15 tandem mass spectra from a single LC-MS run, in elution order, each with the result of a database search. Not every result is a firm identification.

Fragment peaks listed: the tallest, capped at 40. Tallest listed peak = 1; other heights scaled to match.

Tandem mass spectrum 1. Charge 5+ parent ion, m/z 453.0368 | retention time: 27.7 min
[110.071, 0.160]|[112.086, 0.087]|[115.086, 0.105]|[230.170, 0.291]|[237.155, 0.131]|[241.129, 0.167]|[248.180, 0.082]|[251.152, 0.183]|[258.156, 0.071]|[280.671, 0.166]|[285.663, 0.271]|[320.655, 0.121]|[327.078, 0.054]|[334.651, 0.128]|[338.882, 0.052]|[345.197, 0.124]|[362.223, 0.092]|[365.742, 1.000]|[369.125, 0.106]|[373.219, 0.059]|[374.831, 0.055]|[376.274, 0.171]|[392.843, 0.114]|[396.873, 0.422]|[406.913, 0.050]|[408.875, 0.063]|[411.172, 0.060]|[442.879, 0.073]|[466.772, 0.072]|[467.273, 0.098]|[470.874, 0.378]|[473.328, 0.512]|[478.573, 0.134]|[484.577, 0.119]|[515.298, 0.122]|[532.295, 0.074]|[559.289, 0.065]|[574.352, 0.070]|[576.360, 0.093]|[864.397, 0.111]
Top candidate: [TMT6plex]-DRS[Phospho]PHRSSPSDTRPK[TMT6plex] (90%) / [TMT6plex]-DRSPHRSS[Phospho]PSDTRPK[TMT6plex] (5%)
Modified residues: a TMT 6/10/11-plex tag on the N-terminus, phosphorylation on S3 and a TMT 6/10/11-plex tag on K15
Bonds covered: 8 of 14
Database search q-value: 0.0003
Organism: Homo sapiens
Annotation for the first candidate: 365.742 y4++, 473.328 y2+, 230.170 whole tag, 285.663 b3-H3PO4++, 251.152 b2++, 376.274 y1+, 110.071 immonium H, 334.651 b3++, 345.197 b1+, 515.298 y7++, 112.086 immonium R-NH3, 466.772 y6++, 258.156 TR internal

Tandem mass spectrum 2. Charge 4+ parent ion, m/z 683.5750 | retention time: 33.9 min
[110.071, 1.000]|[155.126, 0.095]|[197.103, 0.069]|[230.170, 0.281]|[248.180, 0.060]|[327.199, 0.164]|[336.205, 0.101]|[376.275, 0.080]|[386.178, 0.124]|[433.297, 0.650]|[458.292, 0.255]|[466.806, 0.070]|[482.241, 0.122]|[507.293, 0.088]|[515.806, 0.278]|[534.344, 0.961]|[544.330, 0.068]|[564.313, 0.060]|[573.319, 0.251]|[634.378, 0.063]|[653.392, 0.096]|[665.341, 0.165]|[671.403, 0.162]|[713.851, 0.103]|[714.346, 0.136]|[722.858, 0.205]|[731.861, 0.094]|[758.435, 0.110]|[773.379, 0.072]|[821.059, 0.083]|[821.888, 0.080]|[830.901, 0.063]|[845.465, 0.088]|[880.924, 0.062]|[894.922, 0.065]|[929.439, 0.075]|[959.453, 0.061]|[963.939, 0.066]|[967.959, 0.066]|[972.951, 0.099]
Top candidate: [TMT6plex]-GRK[TMT6plex]DDDS[Phospho]DDESQSSHTGK[TMT6plex] (95%)
Modified residues: a TMT 6/10/11-plex tag on the N-terminus, a TMT 6/10/11-plex tag on K3, phosphorylation on S7 and a TMT 6/10/11-plex tag on K18
Bonds covered: 9 of 17
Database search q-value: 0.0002
Organism: Homo sapiens
Annotation: 110.071 immonium H, 534.344 y3+, 433.297 y2+, 230.170 whole tag, 515.806 b5++, 458.292 b4++, 573.319 b6++, 722.858 b9-H3PO4++, 665.341 b8-H3PO4++, 327.199 y4-H2O++, 671.403 y4+, 758.435 y5+, 336.205 y4++, 653.392 y4-H2O+, 845.465 y6+, 507.293 b5-NH3++, 376.275 y1+, 894.922 b12-H3PO4++, 830.901 b11-H3PO4++, 564.313 b6-H2O++

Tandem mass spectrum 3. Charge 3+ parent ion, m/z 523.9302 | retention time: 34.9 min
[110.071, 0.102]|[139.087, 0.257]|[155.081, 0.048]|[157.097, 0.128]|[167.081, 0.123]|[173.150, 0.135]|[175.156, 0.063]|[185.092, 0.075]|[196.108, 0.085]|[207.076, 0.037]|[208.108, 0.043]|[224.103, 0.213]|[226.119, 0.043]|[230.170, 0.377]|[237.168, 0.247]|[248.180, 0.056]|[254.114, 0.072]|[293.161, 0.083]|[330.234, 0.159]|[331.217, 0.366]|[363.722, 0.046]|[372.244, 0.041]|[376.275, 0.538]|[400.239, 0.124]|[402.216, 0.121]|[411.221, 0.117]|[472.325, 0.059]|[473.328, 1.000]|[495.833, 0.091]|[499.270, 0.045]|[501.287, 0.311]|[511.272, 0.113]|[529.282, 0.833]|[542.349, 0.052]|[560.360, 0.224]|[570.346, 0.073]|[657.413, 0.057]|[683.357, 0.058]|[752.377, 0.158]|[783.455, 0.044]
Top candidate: [TMT6plex]-M[Oxidation]SQPGS[Phospho]PSPK[TMT6plex] (95%) / [TMT6plex]-M[Oxidation]S[Phospho]QPGSPSPK[TMT6plex] (5%)
Modified residues: a TMT 6/10/11-plex tag on the N-terminus, oxidation on M1, phosphorylation on S6 and a TMT 6/10/11-plex tag on K10
Bonds covered: 4 of 9
Organism: Homo sapiens
Annotation for the first candidate: 473.328 y2+, 376.275 y1+, 230.170 whole tag, 237.168 y2++, 560.360 y3+, 400.239 b2-CH4SO+, 657.413 y4+, 542.349 y3-H2O+, 363.722 y5-H3PO4++, 783.455 y6-H3PO4+

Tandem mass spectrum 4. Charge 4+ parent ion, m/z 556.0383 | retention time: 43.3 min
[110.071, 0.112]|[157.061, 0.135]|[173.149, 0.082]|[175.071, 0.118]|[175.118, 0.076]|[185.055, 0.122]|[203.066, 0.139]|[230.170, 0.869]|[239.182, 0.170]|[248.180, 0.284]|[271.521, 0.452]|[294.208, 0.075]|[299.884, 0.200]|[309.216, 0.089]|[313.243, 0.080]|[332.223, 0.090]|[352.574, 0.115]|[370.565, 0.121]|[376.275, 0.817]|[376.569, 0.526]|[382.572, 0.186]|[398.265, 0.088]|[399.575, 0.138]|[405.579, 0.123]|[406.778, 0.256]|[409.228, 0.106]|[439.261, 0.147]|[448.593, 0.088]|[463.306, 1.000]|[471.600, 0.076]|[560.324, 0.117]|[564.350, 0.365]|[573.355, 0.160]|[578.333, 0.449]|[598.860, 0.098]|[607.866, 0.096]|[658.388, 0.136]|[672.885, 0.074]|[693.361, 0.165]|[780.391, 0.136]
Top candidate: [TMT6plex]-RK[TMT6plex]S[Phospho]LSDSESDDSK[TMT6plex] (80%) / [TMT6plex]-RK[TMT6plex]SLS[Phospho]DSESDDSK[TMT6plex] (10%) / [TMT6plex]-RK[TMT6plex]SLSDS[Phospho]ESDDSK[TMT6plex] (5%)
Organism: Homo sapiens
Annotation for the first candidate: 463.306 y2+, 230.170 whole tag, 376.275 y1+, 578.333 y3+, 564.350 b6-H3PO4++, 406.778 b3-H3PO4++, 693.361 y4+, 203.066 SD internal, 780.391 y5+, 185.055 SD-H2O internal, 175.071 SD-CO internal, 560.324 y3-H2O+, 409.228 b6+++, 607.866 b7-H3PO4++

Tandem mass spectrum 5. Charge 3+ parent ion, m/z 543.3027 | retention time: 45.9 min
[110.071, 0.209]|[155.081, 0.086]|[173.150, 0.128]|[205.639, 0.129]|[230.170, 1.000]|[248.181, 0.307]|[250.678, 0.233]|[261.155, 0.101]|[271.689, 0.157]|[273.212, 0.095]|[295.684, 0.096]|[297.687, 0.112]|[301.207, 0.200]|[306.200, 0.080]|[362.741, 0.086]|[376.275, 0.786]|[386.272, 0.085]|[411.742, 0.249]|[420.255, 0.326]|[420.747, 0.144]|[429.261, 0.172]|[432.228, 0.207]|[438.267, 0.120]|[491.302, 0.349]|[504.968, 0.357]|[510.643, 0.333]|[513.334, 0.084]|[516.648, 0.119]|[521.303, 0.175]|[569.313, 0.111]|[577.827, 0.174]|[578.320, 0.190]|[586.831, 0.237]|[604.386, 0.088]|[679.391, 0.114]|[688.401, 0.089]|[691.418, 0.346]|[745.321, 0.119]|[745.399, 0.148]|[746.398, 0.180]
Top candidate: [TMT6plex]-RRS[Phospho]LDSIDK[TMT6plex] (75%) / [TMT6plex]-RRS[Phospho]LDSLDK[TMT6plex] (25%)
Annotation for the first candidate: 230.170 whole tag, 376.275 y1+, 491.302 y2+, 691.418 y4+, 510.643 prec-H3PO4+++, 420.255 b5-H3PO4++, 577.827 b8-H3PO4++, 271.689 b2++, 604.386 y3+, 362.741 b4-H3PO4++, 386.272 b1+, 306.200 b3-H3PO4++

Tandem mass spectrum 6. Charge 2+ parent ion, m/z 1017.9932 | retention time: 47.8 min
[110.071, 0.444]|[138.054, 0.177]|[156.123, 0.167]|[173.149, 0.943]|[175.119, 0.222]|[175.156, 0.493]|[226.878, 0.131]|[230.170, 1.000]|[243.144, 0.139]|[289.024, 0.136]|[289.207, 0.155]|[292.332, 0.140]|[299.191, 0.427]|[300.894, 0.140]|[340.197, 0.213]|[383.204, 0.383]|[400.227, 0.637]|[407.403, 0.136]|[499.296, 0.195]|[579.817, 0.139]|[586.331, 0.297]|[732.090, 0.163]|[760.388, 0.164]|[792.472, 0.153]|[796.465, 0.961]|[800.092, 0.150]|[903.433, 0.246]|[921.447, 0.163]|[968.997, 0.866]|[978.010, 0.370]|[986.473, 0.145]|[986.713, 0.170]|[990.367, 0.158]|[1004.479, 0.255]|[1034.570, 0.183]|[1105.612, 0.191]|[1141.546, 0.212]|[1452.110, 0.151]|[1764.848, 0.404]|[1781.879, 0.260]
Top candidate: [TMT6plex]-S[Phospho]QSSGSSATHPISVPGAR (80%)
Annotation: 230.170 whole tag, 796.465 y8+, 968.997 prec-H3PO4++, 400.227 y4+, 110.071 immonium H, 383.204 y4-NH3+, 586.331 y6+, 1004.479 b9-H3PO4+, 903.433 b8-H3PO4+, 175.119 y1+, 1141.546 b10-H3PO4+, 499.296 y5+, 1105.612 y11+, 1034.570 y10+

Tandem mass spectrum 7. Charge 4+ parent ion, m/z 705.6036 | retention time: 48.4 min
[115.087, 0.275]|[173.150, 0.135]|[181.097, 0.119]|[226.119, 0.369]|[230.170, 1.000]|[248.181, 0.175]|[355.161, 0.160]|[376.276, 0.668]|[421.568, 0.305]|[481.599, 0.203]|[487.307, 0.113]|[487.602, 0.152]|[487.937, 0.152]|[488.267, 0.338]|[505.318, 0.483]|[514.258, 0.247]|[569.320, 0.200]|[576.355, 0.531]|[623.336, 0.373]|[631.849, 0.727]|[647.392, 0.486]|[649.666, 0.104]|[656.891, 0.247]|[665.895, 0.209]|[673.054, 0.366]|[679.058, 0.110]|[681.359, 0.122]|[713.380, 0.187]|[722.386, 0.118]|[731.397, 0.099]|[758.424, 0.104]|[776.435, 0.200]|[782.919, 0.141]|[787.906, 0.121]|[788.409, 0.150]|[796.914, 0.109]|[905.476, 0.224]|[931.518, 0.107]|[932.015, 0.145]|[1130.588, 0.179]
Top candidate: [TMT6plex]-NSGPQGPRRT[Phospho]PTMPQEEAAEK[TMT6plex] (95%)
Modified residues: a TMT 6/10/11-plex tag on the N-terminus, phosphorylation on T10 and a TMT 6/10/11-plex tag on K21
Bonds covered: 9 of 20
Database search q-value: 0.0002
Organism: Homo sapiens
Annotation: 230.170 whole tag, 631.849 b10-H3PO4++, 376.276 y1+, 576.355 y3+, 647.392 y4+, 505.318 y2+, 226.119 PQ internal, 488.267 b3+, 905.476 y6+, 776.435 y5+, 713.380 b5+, 1130.588 y8+, 355.161 PQE internal, 487.307 y2-H2O+, 758.424 y5-H2O+

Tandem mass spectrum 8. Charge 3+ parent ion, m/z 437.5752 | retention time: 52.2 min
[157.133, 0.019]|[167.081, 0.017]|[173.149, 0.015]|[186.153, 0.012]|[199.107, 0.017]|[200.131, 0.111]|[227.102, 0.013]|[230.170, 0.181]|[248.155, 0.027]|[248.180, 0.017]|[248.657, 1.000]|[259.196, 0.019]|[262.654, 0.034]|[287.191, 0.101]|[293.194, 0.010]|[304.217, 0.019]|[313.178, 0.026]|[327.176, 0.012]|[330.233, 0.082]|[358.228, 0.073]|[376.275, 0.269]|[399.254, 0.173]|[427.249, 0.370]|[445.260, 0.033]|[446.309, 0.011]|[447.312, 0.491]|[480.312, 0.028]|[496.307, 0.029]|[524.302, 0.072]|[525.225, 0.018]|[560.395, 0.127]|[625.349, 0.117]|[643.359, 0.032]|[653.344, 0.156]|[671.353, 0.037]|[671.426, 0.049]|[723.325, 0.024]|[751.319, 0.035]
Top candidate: [TMT6plex]-GAS[Phospho]PELAK[TMT6plex] (99%)
Modified residues: a TMT 6/10/11-plex tag on the N-terminus, phosphorylation on S3 and a TMT 6/10/11-plex tag on K8
Bonds covered: 6 of 7
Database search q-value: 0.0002
Organism: Homo sapiens
Annotation: 447.312 y2+, 427.249 b3-H3PO4+, 376.275 y1+, 230.170 whole tag, 653.344 b5-H3PO4+, 560.395 y3+, 287.191 b1+, 330.233 a2+, 358.228 b2+, 524.302 b4-H3PO4+, 671.426 y4-H2O+, 751.319 b5+, 723.325 a5+, 259.196 a1+, 525.225 b3+, 199.107 PE-CO internal, 227.102 PE internal

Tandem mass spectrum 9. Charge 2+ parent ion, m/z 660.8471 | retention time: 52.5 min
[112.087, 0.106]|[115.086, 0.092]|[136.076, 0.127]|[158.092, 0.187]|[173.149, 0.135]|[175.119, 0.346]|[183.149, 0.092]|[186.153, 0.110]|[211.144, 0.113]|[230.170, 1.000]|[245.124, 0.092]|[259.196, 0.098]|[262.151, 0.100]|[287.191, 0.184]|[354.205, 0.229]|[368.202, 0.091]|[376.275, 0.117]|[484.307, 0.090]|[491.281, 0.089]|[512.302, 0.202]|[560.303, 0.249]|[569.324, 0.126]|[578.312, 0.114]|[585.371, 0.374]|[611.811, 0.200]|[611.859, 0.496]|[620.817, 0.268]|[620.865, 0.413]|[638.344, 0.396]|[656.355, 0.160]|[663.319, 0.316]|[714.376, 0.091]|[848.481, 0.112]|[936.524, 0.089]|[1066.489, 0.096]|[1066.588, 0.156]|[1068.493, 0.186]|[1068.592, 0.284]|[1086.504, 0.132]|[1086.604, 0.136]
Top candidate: [TMT6plex]-GPQGS[Phospho]PLLSR (99%)
Modified residues: a TMT 6/10/11-plex tag on the N-terminus and phosphorylation on S5
Bonds covered: 6 of 9
Organism: Homo sapiens
Annotation: 230.170 whole tag, 611.859 prec-H3PO4++, 638.344 b5-H3PO4+, 585.371 y5+, 175.119 y1+, 512.302 b3+, 158.092 y1-NH3+, 287.191 b1+, 569.324 b4+, 848.481 b7-H3PO4+, 112.087 immonium R-NH3, 262.151 y2+, 259.196 a1+, 245.124 y2-NH3+, 484.307 a3+, 936.524 y9-H3PO4+

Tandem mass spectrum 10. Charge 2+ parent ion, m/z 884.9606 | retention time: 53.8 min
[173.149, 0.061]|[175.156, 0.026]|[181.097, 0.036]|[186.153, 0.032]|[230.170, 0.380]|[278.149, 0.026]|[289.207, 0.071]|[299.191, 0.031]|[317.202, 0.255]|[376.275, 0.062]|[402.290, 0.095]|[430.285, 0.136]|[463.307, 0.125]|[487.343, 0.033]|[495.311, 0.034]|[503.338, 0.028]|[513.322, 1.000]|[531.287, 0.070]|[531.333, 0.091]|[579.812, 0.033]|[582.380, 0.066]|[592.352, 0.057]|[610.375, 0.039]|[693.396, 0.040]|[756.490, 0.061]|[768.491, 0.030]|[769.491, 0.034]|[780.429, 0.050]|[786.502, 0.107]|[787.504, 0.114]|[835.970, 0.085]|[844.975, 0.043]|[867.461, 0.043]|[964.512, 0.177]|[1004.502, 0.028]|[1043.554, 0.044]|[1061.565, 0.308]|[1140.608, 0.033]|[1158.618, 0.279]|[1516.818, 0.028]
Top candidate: [TMT6plex]-SLT[Phospho]PPPSSTESK[TMT6plex] (99%)
Modified residues: a TMT 6/10/11-plex tag on the N-terminus, phosphorylation on T3 and a TMT 6/10/11-plex tag on K12
Bonds covered: 11 of 11
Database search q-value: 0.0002
Organism: Homo sapiens
Annotation: 513.322 b3-H3PO4+, 230.170 whole tag, 1061.565 y8+, 1158.618 y9+, 317.202 b1+, 964.512 y7+, 430.285 b2+, 463.307 y2+, 402.290 a2+, 835.970 prec-H3PO4++, 289.207 a1+, 531.287 y8++, 376.275 y1+, 592.352 y3+, 780.429 y5+, 1043.554 y8-H2O+, 867.461 y6+, 693.396 y4+, 610.375 b4-H3PO4+, 579.812 y9++, 1140.608 y9-H2O+

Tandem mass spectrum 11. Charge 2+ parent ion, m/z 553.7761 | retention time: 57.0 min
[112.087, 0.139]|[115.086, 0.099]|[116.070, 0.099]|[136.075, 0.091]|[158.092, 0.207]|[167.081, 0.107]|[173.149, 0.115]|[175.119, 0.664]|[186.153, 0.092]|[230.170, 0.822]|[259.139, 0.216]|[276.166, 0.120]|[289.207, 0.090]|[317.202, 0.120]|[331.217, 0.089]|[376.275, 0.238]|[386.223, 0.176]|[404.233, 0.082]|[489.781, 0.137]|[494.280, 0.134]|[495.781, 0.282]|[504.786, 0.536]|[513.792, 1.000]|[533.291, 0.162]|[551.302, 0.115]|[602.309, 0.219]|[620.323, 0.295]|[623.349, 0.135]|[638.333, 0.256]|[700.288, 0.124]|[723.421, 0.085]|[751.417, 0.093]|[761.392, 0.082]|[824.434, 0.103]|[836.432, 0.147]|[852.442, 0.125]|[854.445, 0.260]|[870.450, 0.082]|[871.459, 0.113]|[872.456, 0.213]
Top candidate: [TMT6plex]-SS[Phospho]FSITR (70%) / [TMT6plex]-SSFS[Phospho]ITR (20%) / [TMT6plex]-SSFSIT[Phospho]R (5%)
Organism: Homo sapiens
Annotation for the first candidate: 230.170 whole tag, 175.119 y1+, 504.786 prec-H3PO4++, 620.323 b4-H3PO4+, 259.139 y2-NH3+, 158.092 y1-NH3+, 386.223 b2-H3PO4+, 533.291 b3-H3PO4+, 112.087 immonium R-NH3, 623.349 y5+, 700.288 b4-H2O+, 317.202 b1+, 276.166 y2+, 289.207 a1+

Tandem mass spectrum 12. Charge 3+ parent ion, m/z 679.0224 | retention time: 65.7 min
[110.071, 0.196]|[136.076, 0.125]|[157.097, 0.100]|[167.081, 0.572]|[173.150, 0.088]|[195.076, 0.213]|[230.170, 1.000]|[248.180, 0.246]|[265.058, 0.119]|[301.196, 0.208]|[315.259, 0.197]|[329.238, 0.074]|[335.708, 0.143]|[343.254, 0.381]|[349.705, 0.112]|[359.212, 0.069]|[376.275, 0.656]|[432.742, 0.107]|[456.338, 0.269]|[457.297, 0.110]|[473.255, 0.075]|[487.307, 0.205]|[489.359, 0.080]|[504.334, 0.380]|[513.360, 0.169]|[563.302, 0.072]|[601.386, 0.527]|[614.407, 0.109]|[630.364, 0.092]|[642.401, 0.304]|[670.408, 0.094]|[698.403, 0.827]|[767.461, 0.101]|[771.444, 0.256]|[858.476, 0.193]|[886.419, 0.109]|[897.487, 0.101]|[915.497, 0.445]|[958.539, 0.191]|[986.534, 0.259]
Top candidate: [TMT6plex]-ILGEESGAPSPS[Phospho]PQK[TMT6plex] (90%) / [TMT6plex]-ILGEESGAPS[Phospho]PSPQK[TMT6plex] (5%)
Modified residues: a TMT 6/10/11-plex tag on the N-terminus, phosphorylation on S12 and a TMT 6/10/11-plex tag on K15
Bonds covered: 11 of 14
Organism: Homo sapiens
Annotation for the first candidate: 230.170 whole tag, 376.275 y1+, 601.386 y3+, 915.497 b7+, 343.254 b1+, 504.334 y2+, 642.401 b4+, 456.338 b2+, 986.534 b8+, 771.444 b5+, 301.196 y3++, 487.307 y2-NH3+, 315.259 a1+, 858.476 b6+, 958.539 a8+, 513.360 b3+, 335.708 y4-H3PO4++, 265.058 PS[Phospho] internal, 614.407 a4+, 897.487 b7-H2O+, 767.461 y5-H3PO4+, 670.408 y4-H3PO4+

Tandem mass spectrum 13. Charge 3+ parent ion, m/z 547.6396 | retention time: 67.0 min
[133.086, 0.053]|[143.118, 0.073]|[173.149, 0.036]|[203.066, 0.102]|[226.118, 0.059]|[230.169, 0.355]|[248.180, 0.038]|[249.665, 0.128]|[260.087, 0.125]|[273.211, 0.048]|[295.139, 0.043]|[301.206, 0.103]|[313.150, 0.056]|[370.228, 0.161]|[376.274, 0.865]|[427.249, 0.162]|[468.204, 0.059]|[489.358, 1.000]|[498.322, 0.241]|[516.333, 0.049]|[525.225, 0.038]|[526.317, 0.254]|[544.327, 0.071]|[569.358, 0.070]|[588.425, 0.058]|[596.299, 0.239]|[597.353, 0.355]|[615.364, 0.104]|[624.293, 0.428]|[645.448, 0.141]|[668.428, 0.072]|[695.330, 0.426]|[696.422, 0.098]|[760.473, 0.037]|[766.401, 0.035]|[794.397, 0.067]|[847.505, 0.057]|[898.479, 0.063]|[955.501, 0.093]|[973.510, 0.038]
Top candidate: [TMT6plex]-AS[Phospho]GVAVSDGVIK[TMT6plex] (99%)
Modified residues: a TMT 6/10/11-plex tag on the N-terminus, phosphorylation on S2 and a TMT 6/10/11-plex tag on K12
Bonds covered: 11 of 11
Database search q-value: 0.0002
Organism: Homo sapiens
Annotation: 489.358 y2+, 376.274 y1+, 624.293 b4+, 695.330 b5+, 230.169 whole tag, 597.353 b5-H3PO4+, 526.317 b4-H3PO4+, 596.299 a4+, 427.249 b3-H3PO4+, 370.228 b2-H3PO4+, 645.448 y4+, 260.087 SDG internal, 301.206 b1+, 203.066 SD internal, 696.422 b6-H3PO4+, 955.501 b9-H3PO4+, 794.397 b6+, 898.479 b8-H3PO4+, 468.204 b2+, 588.425 y3+, 847.505 y6+, 273.211 a1+, 525.225 b3+, 760.473 y5+, 766.401 a6+

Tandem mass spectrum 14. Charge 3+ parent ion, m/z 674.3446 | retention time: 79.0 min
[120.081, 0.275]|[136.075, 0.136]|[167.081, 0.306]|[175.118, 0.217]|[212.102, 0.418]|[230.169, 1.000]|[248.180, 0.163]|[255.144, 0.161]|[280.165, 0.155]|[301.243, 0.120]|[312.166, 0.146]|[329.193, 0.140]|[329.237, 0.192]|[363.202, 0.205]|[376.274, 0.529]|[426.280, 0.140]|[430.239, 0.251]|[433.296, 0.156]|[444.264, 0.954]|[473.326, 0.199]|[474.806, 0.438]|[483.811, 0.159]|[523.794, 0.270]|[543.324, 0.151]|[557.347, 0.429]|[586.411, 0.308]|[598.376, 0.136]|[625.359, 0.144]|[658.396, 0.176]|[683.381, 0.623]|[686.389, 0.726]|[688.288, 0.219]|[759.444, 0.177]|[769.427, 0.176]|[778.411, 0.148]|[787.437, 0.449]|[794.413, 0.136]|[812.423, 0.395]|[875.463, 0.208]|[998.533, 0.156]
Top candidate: [TMT6plex]-VDIETPNLEGT[Phospho]LTGPR (99%)
Modified residues: a TMT 6/10/11-plex tag on the N-terminus and phosphorylation on T11
Bonds covered: 10 of 15
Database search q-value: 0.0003
Organism: Homo sapiens
Annotation: 230.169 whole tag, 444.264 b2+, 686.389 b4+, 683.381 y7-H3PO4+, 787.437 b5+, 557.347 b3+, 212.102 PN internal, 812.423 y8-H3PO4+, 430.239 y4+, 175.118 y1+, 329.237 b1+, 759.444 a5+, 658.396 a4+, 769.427 b5-H2O+, 255.144 y2-NH3+, 998.533 b7+, 543.324 y5+, 312.166 y3-NH3+, 329.193 y3+, 301.243 a1+

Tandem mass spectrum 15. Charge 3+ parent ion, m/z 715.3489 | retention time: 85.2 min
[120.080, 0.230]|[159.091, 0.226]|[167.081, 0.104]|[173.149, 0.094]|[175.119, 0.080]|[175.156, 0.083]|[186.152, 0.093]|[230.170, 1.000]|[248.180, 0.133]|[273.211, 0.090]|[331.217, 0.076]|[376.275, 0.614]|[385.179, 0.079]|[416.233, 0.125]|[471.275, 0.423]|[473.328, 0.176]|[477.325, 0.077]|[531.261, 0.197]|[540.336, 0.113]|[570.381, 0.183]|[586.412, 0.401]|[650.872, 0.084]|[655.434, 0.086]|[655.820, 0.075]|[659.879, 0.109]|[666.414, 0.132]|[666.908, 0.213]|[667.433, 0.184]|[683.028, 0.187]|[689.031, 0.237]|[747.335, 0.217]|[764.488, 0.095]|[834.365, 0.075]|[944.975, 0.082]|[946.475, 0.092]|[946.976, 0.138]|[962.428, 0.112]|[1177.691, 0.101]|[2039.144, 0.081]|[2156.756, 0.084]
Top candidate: [TMT6plex]-ADDTDSQSWRS[Phospho]PLK[TMT6plex] (95%)
Modified residues: a TMT 6/10/11-plex tag on the N-terminus, phosphorylation on S11 and a TMT 6/10/11-plex tag on K14
Bonds covered: 7 of 13
Organism: Homo sapiens
Annotation: 230.170 whole tag, 376.275 y1+, 586.412 y3+, 159.091 immonium W, 747.335 b5+, 531.261 b3+, 416.233 b2+, 962.428 b7+, 273.211 a1+, 655.434 y4-H3PO4+, 834.365 b6+

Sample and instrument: Derived from Homo sapiens. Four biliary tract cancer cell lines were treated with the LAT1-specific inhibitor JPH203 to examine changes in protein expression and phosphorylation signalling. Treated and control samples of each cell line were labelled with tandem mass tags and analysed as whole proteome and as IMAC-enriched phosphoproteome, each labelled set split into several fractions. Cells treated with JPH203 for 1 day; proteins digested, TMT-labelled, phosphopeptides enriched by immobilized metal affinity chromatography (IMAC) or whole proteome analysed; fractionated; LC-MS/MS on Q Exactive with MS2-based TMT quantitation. The enzyme used for digestion was trypsin. Acquired on Q Exactive.